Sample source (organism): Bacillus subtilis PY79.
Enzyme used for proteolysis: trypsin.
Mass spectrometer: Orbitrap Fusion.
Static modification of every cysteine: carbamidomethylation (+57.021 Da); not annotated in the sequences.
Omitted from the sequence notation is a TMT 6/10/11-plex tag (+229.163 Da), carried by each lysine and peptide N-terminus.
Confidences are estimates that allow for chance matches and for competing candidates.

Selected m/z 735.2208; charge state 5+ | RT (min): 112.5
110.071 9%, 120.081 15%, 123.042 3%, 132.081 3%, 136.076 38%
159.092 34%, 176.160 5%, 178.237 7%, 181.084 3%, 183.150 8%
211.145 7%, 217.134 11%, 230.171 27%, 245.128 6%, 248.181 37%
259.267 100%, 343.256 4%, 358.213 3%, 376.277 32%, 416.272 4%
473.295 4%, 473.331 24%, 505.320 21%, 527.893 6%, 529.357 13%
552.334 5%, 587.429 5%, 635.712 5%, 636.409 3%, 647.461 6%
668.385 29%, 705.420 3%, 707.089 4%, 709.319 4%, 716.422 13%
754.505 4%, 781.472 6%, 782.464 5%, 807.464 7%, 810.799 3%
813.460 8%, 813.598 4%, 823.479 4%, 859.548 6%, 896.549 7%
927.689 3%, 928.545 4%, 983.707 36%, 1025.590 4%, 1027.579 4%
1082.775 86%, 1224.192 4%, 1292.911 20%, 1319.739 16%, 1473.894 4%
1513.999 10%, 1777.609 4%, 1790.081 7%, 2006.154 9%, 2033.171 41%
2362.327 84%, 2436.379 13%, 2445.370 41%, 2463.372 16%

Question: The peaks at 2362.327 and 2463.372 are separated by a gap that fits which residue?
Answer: It works out to 101.045, which fits threonine (T) (residue mass 101.048).

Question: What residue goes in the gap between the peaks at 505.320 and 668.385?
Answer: A gap of 163.065 fits tyrosine (Y), residue mass 163.063.

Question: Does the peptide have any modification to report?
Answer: None.

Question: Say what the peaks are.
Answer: y1 at 376.277, y2 at 505.320, y3 at 668.385, y4 at 781.472, y5 at 928.545, y6 at 1025.590, b1 at 587.429, b5²⁺ at 552.334, b7 at 1319.739, b9 at 1790.081, b11 at 2033.171, b14 at 2362.327, b15 at 2463.372, b15-H2O at 2445.370, int. PF-CO at 217.134, int. PF at 245.128, int. PFL at 358.213, imm(F) at 120.081, imm(Y) at 136.076, imm(W) at 159.092, intact tag at 230.171

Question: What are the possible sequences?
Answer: KTTQWSEIKNEITDTLAPFLYEK
Conf.: secure, 99%

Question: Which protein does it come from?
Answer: Ribonuclease J1 (rnjA, Q45493), residues 519 to 541.

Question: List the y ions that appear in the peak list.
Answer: y1, y2, y3, y4, y5 and y6.

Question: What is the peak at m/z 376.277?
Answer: The ion observed at m/z 376.277 is y1. It represents the last residue (K), charge 1+.

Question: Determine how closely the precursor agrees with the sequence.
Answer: The calculated m/z equals 735.2199; accordingly, the error equals +1.2 ppm.